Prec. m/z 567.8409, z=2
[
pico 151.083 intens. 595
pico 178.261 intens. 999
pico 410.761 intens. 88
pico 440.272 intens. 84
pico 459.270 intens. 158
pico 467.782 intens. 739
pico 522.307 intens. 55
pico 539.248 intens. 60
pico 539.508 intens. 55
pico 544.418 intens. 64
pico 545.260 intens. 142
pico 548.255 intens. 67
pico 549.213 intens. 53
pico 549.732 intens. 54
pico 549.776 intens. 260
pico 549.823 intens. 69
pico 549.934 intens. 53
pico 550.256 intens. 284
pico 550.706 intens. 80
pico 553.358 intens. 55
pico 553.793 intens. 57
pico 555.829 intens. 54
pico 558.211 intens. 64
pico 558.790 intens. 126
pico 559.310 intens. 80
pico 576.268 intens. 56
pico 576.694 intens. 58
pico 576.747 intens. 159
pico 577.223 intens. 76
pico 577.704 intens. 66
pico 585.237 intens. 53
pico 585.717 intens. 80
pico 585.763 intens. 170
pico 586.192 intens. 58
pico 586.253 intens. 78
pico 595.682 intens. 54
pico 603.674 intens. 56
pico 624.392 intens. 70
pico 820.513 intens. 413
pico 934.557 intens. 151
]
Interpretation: TVNPVAIHKR
Estimated confidence: 99%
Modifications: none
Theoretical neutral mass: 1133.6669 Da
Precursor mass error: +0.3 ppm
Intensity explained: 29%
Organism: Homo sapiens
Observed mass: 1133.667 Da
Order not shown by the fragments: T1-V2, P4-V5, H8-R10
Identified fragments: [(440.272, "y3 +HKR"), (553.358, "y4 +I"), (624.392, "y5 +A"), (820.513, "y7 +PV"), (410.761, "y7^2"), (934.557, "y8 +N"), (467.782, "y8^2"), (459.270, "y8-NH3^2")]

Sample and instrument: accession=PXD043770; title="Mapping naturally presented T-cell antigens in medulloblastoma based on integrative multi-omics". The sample was prepared from Homo sapiens. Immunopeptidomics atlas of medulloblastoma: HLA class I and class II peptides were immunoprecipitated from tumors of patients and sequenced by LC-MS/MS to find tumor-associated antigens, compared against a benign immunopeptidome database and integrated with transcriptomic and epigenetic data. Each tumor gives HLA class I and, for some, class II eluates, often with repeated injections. Experimental condition: material: brain tumor tissue; clinical group: medulloblastoma; extract: HLA class I immunoprecipitation (W6/32). Peptides analyzed as is, no protease digest. Instrument: Orbitrap Fusion Lumos; fragmentation: CID.